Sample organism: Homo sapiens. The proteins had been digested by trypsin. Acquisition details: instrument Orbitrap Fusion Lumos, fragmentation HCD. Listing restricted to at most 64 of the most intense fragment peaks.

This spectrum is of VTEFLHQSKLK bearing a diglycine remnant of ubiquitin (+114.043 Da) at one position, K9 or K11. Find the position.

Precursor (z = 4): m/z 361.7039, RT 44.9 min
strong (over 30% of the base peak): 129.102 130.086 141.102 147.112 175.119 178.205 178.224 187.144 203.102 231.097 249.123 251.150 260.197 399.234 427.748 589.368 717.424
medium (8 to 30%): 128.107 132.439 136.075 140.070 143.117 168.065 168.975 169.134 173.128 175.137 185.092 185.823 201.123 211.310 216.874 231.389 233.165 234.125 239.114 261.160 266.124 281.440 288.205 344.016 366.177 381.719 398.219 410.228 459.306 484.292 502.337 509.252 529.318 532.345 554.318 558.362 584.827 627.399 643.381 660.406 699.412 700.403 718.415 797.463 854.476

It sits on K9: VTEFLHQSK[+114.0429]LK. There is a fit between y1 at 147.112 and y2 at 260.197 and K9, and none between y1 at 147.112 and y2 at 260.197 and K11.

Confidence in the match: secure
Interpreted peaks: 147.112 y1; 260.197 y2; 502.337 y3; 589.368 y4; 717.424 y5; 854.476 y6; 427.748 y6²⁺; 484.292 y7²⁺; 201.123 b2; 129.102 y1-H2O; 130.086 y1-NH3; 699.412 y5-H2O; 700.403 y5-NH3; 173.128 a2; 398.219 FLH internal